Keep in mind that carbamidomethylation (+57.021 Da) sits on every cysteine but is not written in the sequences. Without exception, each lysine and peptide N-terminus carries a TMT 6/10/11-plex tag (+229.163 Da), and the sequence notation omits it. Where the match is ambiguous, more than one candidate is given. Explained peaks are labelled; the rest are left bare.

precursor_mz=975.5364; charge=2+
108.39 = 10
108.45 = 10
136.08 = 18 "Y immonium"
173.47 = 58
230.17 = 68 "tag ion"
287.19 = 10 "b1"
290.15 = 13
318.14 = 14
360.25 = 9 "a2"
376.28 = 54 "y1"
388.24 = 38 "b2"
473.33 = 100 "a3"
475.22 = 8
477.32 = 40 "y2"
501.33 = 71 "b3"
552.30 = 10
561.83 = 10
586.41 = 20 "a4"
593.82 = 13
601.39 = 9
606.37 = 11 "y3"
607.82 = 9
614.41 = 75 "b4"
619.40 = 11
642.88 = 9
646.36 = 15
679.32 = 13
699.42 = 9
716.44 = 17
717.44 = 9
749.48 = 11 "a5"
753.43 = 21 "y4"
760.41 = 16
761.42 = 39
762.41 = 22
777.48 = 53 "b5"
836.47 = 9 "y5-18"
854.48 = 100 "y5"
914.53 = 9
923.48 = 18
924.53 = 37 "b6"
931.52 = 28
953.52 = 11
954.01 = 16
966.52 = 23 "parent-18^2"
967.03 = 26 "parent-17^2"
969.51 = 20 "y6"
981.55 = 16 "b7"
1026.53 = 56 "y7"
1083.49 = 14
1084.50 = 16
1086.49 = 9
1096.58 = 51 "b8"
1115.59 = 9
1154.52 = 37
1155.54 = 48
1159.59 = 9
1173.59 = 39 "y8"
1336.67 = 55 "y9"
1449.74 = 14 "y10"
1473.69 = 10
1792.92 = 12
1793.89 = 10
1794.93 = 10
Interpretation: GTIIYFGN[Deamidated]TFETK (secure, 99%)
Molecular formula: C86[13C]8H142N16[15N]2O26
Theoretical neutral mass: 1949.0552 Da
Error: +1.6 ppm
Protein match: Uncharacterized protein (CHLRE_10g463370v5, A0A2K3DC16)
Residues: 238-250
Precursor neutral mass: 1949.058 Da
Order not shown by the fragments: none

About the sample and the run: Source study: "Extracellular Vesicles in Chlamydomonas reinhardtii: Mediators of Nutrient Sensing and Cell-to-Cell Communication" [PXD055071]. Sampled organism(s): Chlamydomonas reinhardtii. Sample conditions: material: extracellular vesicles from culture medium. The digestion used trypsin. MS2 spectra: HCD, acquired on Orbitrap Fusion.